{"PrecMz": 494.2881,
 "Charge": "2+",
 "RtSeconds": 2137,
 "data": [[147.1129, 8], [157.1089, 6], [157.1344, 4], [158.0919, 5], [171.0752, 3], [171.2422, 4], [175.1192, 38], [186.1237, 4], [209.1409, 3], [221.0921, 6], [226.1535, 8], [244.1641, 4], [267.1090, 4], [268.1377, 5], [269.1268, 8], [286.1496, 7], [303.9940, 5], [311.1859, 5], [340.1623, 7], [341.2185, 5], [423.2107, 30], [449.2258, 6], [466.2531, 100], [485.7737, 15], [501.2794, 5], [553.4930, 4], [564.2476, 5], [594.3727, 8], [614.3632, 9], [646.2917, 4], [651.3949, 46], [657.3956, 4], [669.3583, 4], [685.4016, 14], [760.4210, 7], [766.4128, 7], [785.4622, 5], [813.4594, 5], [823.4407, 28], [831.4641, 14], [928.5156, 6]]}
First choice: RASSVLAQR, 0.99
PTMs: none
Molecular formula: C40H74N16O13
Theoretical neutral mass: 986.5621 Da
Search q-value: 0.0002
Protein: Etoposide-induced protein 2.4 homolog (EI24, O14681)
Order not fixed by the main ion series: A2-V5
Assigned peaks: 175.12 y1, 831.46 y8, 501.28 b5, 614.36 b6, 685.40 b7, 813.46 b8, 157.11 y1-H2O, 158.09 y1-NH3, 286.15 y2-NH3, 785.46 a8, 485.77 parent-NH3++

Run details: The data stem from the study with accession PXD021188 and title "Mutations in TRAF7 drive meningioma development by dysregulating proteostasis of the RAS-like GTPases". The sample was taken from Homo sapiens. Conditions of this sample: material: primary meningeal cells; extract: tryptic digest, total proteome. Protein digestion was performed with trypsin. The data come from Q Exactive HF.